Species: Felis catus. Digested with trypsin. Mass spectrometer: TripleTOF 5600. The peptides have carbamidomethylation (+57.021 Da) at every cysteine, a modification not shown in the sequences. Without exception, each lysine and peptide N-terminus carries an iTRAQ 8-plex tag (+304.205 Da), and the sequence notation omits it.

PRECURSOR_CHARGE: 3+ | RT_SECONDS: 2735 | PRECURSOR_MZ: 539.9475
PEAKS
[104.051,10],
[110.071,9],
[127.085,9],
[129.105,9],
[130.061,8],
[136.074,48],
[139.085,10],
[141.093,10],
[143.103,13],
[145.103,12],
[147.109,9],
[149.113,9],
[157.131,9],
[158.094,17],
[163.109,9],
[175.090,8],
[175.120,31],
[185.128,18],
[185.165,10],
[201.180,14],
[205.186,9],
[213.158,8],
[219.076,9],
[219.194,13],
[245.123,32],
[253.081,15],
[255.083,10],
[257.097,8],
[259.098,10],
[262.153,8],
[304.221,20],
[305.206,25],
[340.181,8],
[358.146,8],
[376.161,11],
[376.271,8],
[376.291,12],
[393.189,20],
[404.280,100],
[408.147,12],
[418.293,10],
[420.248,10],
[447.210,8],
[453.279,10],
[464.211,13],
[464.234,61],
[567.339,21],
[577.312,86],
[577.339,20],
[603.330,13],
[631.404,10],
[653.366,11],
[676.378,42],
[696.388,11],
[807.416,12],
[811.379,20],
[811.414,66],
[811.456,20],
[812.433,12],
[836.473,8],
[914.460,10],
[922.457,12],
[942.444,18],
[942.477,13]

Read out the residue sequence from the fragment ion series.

A neutral mass of 1616.821 Da follows from the precursor at m/z 539.9475 with charge 3+.

With water plus a proton (19.018) as the starting point, the y ladder from the C-terminus reads:
y1 175.120: +156.102 = R
y2 262.153: +87.033 = S
y3 393.189: +131.036 = M
y4 464.234: +71.045 = A
y5 577.312: +113.078 = L/I
y6 676.378: +99.066 = V
y7 807.416: +131.038 = M
y8 922.457: +115.041 = D
End of the y ladder to MH+: 695.37 = an unresolved gap

b ions, from the N-terminus, starting at a proton (1.007):
b1 404.280: +403.273 = V with the terminal +304.21
b2 567.339: +163.059 = Y
b3 696.388: +129.049 = E
b4 811.414: +115.026 = D
b5 942.444: +131.030 = M

It matches VYEDMVLAMSR, which is 1616.821 Da by calculation. The steps do not tell L from I, so the letters chosen there are not shown by the ladders.

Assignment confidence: near certain
Fragment assignments: 175.120 (y1); 262.153 (y2); 393.189 (y3); 464.234 (y4); 577.312 (y5); 676.378 (y6); 807.416 (y7); 922.457 (y8); 404.280 (b1); 567.339 (b2); 696.388 (b3); 811.414 (b4); 942.444 (b5); 158.094 (y1-NH3); 245.123 (y2-NH3); 376.161 (y3-NH3); 447.210 (y4-NH3); 376.291 (a1); 914.460 (a5); 157.131 (int LA-CO); 185.128 (int LA); 185.165 (int VL-CO); 213.158 (int VL); 104.051 (imm(M)); 136.074 (imm(Y))